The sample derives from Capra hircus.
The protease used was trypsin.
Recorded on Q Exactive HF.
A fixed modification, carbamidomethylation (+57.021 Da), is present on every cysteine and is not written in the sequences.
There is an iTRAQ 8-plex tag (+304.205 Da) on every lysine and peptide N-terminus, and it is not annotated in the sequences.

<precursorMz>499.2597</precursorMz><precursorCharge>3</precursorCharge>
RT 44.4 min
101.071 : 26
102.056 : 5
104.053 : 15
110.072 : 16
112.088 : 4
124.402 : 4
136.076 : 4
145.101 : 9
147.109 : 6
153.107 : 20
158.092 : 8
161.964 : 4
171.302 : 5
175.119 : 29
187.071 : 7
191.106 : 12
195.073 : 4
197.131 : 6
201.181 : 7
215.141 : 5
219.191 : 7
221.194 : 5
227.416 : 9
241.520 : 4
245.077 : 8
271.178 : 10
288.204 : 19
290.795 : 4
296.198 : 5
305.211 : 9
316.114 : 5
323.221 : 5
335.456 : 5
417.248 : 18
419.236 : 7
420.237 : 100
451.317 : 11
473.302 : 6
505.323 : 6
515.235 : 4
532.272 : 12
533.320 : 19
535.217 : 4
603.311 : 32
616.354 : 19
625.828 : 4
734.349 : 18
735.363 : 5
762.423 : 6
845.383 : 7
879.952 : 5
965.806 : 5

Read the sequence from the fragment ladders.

The uncharged mass of the precursor at m/z 499.2597 (3+) is 1494.757 Da.

y ladder as read from the C-terminus, with water plus a proton (19.018) as the base:
y1 175.119: +156.101 = R
y2 288.204: +113.085 = L/I
y3 417.248: +129.044 = E
y4 532.272: +115.024 = D
y5 603.311: +71.039 = A
y6 734.349: +131.038 = M
What is left from the last y ion to MH+: 761.42 = a gap that this step does not resolve

Reading the b ions from the N-terminus, with a proton (1.007) as the start:
b1 420.237: +419.230 = D with the terminal +304.21
b2 533.320: +113.083 = L/I
b4 762.423: +229.103 = tentatively Q + T, order unknown

These singly charged ions give only part of the sequence: DL<gap 229.103>MADELR. Each L may be isoleucine.

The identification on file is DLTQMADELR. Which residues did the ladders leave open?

Gap 229.103 -> TQ (229.106)
Its calculated mass is 1494.765 Da, and the precursor gives 1494.757.

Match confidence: 0.99
Assignments: 101.07 (immonium Q); 102.06 (immonium E); 104.05 (immonium M); 112.09 (immonium R-NH3); 158.09 (y1-NH3); 175.12 (y1); 187.07 (internal-AD); 197.13 (internal-LT-H2O); 215.14 (internal-LT); 245.08 (internal-DE); 271.18 (y2-NH3); 288.20 (y2); 305.21 (tag ion); 316.11 (internal-ADE); 417.25 (y3); 420.24 (b1); 505.32 (a2); 532.27 (y4); 533.32 (b2); 603.31 (y5); 616.35 (b3-H2O); 734.35 (y6); 762.42 (b4); 845.38 (y7-NH3)